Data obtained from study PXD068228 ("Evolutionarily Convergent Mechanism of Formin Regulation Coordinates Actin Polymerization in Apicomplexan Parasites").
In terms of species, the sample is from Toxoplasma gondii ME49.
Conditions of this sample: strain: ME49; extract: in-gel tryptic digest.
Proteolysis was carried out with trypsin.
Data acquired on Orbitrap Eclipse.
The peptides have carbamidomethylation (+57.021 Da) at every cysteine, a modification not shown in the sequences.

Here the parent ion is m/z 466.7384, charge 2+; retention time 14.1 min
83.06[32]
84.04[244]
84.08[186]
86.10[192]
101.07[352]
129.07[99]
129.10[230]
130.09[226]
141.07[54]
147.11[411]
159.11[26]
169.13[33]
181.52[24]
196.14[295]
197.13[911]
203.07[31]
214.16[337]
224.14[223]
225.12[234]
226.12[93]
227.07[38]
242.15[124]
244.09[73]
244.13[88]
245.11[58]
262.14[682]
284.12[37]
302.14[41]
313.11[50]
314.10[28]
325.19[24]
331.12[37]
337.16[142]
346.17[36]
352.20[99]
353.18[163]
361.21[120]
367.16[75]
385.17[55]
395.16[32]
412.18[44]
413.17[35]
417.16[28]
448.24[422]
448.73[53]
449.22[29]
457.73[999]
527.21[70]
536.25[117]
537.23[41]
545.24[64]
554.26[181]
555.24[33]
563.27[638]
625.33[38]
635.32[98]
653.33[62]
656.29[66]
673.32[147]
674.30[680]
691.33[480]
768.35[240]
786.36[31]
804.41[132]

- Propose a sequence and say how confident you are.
  QLQDSVDK 99%

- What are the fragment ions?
  prec-H2O++ 457.73
y2 262.14
y6-NH3 674.30
y5 563.27
y6 691.33
y4 448.24
y1 147.11
a1 101.07
a2 214.16
imm. Q-NH3 84.04
b7-H2O 768.35
b2-NH3 225.12
y1-H2O 129.10
y1-NH3 130.09
b2-H2O 224.14
imm. L/I 86.10
imm. K-NH3 84.08
b5-H2O 554.26
b3-NH3 353.18
y6-H2O 673.32
y6-H2O++ 337.16
y7 804.41
b2 242.15
y3 361.21
b3-H2O 352.20
y2-H2O 244.13
int QD 244.09
b6-H2O 653.33
y2-NH3 245.11
int QDS-H2O 313.11
int DSV 302.14
int DSV-H2O 284.12
int QDS 331.12
y6++ 346.17
b5-NH3 555.24
b7 786.36
int DS 203.07
int DSVD 417.16

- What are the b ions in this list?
  b2 and b7.

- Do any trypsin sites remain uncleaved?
  No missed sites.

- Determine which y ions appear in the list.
  y1, y2, y3, y4, y5, y6 and y7.

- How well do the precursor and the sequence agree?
  Theory gives m/z 466.7378; the error is then +1.3 ppm.